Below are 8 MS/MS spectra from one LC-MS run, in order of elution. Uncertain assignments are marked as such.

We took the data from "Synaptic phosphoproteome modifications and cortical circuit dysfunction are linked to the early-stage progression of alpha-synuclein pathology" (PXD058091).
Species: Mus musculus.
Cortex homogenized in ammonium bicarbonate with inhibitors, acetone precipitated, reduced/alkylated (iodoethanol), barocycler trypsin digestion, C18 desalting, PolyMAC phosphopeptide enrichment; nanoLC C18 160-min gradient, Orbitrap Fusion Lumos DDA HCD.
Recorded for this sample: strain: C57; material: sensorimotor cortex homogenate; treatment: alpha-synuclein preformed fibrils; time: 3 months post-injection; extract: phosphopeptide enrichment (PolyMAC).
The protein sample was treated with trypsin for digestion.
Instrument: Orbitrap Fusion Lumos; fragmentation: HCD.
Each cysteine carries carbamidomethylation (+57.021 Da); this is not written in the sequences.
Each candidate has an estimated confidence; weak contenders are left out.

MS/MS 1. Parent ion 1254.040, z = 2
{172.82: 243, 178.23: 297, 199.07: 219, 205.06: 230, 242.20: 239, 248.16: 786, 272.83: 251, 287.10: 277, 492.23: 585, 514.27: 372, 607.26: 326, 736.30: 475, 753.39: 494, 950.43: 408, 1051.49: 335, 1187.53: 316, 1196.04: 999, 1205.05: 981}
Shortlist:
1. KNDGVKESS(+79.97)ESTNTTIEDEDTK (confidence 30%)
2. KNDGVKESSES(+79.97)TNTTIEDEDTK (confidence 30%)
3. KNDGVKES(+79.97)SESTNTTIEDEDTK (confidence 20%)
4. KNDGVKESSEST(+79.97)NTTIEDEDTK (confidence 10%)
Same sequence; the site is what is uncertain.
Assigned peaks, taking the likeliest candidate: y2 = 248.16, internal-NDG = 287.10, y4 = 492.23, b5 = 514.27, y5 = 607.26, y6 = 736.30, b7-H2O = 753.39, y8 = 950.43, y9 = 1051.49, p-H3PO4²⁺ = 1205.05

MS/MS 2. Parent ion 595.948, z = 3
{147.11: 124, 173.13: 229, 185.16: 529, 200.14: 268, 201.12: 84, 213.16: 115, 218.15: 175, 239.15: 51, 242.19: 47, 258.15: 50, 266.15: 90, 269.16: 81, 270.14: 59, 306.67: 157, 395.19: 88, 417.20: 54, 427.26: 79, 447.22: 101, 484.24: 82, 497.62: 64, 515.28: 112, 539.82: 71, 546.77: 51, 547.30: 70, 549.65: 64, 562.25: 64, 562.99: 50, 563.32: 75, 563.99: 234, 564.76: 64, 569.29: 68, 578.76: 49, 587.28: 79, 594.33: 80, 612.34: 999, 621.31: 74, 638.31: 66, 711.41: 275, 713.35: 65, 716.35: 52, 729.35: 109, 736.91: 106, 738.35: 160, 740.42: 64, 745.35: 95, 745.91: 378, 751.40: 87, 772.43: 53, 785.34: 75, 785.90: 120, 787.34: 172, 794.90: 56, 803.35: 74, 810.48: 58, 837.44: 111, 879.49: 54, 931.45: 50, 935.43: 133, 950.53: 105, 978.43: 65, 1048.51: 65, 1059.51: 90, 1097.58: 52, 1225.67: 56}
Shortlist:
1. VISSIEQKTS(+79.97)ADGNEK (confidence 50%)
2. VISSIEQKT(+79.97)SADGNEK (confidence 45%)
Same sequence; the site is what is uncertain.
Assigned peaks, taking the likeliest candidate: y1 = 147.11, a2 = 185.16, b2 = 213.16, y2-H2O = 258.15, internal-SSIE = 417.20, y4 = 447.22, y5 = 562.25, y14-H3PO4²⁺ = 738.35, y14²⁺ = 787.34, y15-H3PO4²⁺ = 794.90, y8-H3PO4 = 803.35, y9-H3PO4 = 931.45, y10-H3PO4 = 1059.51

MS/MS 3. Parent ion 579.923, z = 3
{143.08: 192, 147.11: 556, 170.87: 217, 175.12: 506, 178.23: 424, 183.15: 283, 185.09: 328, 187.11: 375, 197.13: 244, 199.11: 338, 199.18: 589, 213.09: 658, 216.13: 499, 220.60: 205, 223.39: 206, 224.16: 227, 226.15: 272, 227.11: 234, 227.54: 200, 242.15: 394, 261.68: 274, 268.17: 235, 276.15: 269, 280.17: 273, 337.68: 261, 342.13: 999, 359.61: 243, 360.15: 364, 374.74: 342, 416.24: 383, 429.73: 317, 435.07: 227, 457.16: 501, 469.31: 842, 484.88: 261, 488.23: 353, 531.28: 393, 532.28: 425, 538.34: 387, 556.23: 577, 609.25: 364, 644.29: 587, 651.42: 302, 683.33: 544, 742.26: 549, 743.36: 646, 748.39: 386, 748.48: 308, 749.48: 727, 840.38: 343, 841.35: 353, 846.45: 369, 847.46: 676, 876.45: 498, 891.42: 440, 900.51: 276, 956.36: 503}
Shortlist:
1. LLDPEDVDVSS(+79.97)PDEK (confidence 85%)
2. LLDPEDVDVS(+79.97)SPDEK (confidence 15%)
Same sequence; the site is what is uncertain.
Assigned peaks, taking the likeliest candidate: y1 = 147.11, a2 = 199.18, y2 = 276.15, internal-DPE = 342.13, internal-DPED = 457.16, y4 = 488.23, internal-PEDVD = 556.23, y6-H3PO4 = 644.29, b6 = 683.33, y6 = 742.26, y7-H3PO4 = 743.36, y7 = 841.35, y8 = 956.36

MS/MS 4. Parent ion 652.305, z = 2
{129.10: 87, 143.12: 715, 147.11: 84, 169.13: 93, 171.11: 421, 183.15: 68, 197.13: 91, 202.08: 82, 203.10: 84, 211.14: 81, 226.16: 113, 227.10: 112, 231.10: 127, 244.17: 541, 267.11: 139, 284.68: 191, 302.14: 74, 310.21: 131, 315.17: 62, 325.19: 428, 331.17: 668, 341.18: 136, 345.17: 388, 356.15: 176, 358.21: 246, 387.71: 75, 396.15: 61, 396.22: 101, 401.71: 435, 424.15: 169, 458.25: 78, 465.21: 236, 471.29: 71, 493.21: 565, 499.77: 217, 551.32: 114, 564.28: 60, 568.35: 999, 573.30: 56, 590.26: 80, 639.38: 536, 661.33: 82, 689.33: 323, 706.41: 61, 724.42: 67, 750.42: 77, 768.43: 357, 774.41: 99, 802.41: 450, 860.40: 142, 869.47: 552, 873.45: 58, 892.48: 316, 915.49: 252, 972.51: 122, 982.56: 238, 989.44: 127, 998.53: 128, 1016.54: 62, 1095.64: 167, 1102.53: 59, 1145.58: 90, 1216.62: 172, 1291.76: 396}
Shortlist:
1. NSLESYAFNMK (confidence 90%)
Assigned peaks: y1-H2O = 129.10, y1 = 147.11, b2 = 202.08, b3 = 315.17, y7 = 860.40, y8 = 989.44, y9 = 1102.53
Probable co-eluting peptide: VAPEEHPVLLTEAPLNPK [z=3] - b2 = 171.11, y2 = 244.17, y3 = 358.21, y4 = 471.29, y5 = 568.35, y6 = 639.38, y7 = 768.43, y8 = 869.47, b9 = 972.51, y9 = 982.56, y10 = 1095.64, y12 = 1291.76

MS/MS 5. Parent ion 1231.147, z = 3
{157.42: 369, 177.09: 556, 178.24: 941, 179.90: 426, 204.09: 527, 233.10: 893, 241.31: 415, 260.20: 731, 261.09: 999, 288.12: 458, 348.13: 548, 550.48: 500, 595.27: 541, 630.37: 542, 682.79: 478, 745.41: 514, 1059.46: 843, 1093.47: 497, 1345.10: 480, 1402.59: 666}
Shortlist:
1. MESEAGADDS(+79.97)AEEGDLLDDDDNEDRGDDQLELK (confidence 40%)
2. MES(+79.97)EAGADDSAEEGDLLDDDDNEDRGDDQLELK (confidence 15%)
Same sequence; the site is what is uncertain.
Assigned peaks, taking the likeliest candidate: a2 = 233.10, y2 = 260.20, b2 = 261.09, internal-SEA = 288.12, b3 = 348.13, y5 = 630.37, y6 = 745.41, y18²⁺ = 1059.46

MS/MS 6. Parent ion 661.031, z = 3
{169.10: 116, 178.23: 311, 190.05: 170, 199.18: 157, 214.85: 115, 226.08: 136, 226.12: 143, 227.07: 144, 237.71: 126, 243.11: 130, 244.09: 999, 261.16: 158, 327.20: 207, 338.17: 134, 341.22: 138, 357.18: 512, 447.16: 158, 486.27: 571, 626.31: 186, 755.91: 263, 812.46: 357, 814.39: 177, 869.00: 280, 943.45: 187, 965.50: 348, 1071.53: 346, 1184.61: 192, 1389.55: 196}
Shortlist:
1. DQLIVNLLKEEQAPQNK isolated at M+1 (confidence 90%)
Assigned peaks: internal-AP = 169.10, b2-H2O = 226.08, internal-PQ = 226.12, b2-NH3 = 227.07, internal-QN = 243.11, b2 = 244.09, y2 = 261.16, internal-IVN = 327.20, internal-NLL = 341.22, b3 = 357.18, y4 = 486.27, y13²⁺ = 755.91, y14²⁺ = 812.46, y15²⁺ = 869.00, y8 = 943.45, y9 = 1071.53

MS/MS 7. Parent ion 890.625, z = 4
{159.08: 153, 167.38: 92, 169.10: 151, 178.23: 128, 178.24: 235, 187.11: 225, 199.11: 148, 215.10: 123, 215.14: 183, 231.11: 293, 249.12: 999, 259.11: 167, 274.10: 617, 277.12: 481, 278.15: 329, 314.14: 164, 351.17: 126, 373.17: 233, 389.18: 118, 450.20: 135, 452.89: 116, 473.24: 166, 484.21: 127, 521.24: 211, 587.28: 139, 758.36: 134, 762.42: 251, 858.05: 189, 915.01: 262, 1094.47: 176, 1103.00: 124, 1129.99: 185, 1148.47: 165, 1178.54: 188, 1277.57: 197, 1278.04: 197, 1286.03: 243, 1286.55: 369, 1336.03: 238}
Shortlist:
1. EFITGDVEPTDAES(+79.97)AWHSENEEEDKLAGDMK (confidence 20%)
2. EFITGDVEPTDAESAWHS(+79.97)ENEEEDKLAGDMK (confidence 20%)
3. EFITGDVEPT(+79.97)DAESAWHSENEEEDKLAGDMK (confidence 10%)
Same sequence; the site is what is uncertain.
Assigned peaks, taking the likeliest candidate: a2 = 249.12, b2-H2O = 259.11, internal-TGD = 274.10, b2 = 277.12, y2 = 278.15, internal-PTD = 314.14, internal-EDK = 373.17, y4 = 450.20, b4-H2O = 473.24, y5 = 521.24, y7 = 762.42, b20²⁺ = 1148.47, y23-H3PO4²⁺ = 1286.03

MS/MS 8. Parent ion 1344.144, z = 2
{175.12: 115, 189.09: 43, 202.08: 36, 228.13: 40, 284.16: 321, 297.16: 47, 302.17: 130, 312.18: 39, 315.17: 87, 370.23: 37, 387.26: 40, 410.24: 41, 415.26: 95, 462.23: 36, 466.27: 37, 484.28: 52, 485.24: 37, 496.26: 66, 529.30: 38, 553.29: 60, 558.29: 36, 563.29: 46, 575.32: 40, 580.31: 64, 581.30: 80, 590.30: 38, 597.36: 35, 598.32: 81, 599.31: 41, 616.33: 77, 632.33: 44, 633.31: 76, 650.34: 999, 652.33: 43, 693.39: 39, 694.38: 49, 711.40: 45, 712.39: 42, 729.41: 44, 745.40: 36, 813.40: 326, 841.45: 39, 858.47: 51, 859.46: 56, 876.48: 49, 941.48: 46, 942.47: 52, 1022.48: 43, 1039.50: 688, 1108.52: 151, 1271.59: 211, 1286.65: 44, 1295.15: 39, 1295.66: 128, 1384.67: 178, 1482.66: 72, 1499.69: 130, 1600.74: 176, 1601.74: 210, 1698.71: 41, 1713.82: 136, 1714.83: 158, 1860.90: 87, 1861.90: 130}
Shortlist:
1. STLINSLFLTDLYS(+79.97)PEYPGPSHR (confidence 99%)
Assigned peaks: y1 = 175.12, b2 = 189.09, internal-NS = 202.08, internal-IN = 228.13, b3-H2O = 284.16, internal-INS-H2O = 297.16, b3 = 302.17, y2 = 312.18, internal-INS = 315.17, a4 = 387.26, b4 = 415.26, internal-NSLF = 462.23, y4 = 496.26, b5 = 529.30, y5 = 553.29, b6-H2O = 598.32, b6-NH3 = 599.31, b6 = 616.33, y6-H2O = 632.33, y6-NH3 = 633.31, y6 = 650.34, b7-H2O = 711.40, b7-NH3 = 712.39, b7 = 729.41, y7 = 813.40, b8-H2O = 858.47, b8-NH3 = 859.46, b8 = 876.48, y9-NH3 = 1022.48, y9 = 1039.50, y10-H3PO4 = 1108.52, y11-H3PO4 = 1271.59, p-H3PO4²⁺ = 1295.15, y12-H3PO4 = 1384.67, y12 = 1482.66, y13-H3PO4 = 1499.69, y14-H3PO4 = 1600.74, y14-H3PO4 isotope = 1601.74, y14 = 1698.71, y15-H3PO4 = 1713.82, y15-H3PO4 isotope = 1714.83, y16-H3PO4 = 1860.90, y16-H3PO4 isotope = 1861.90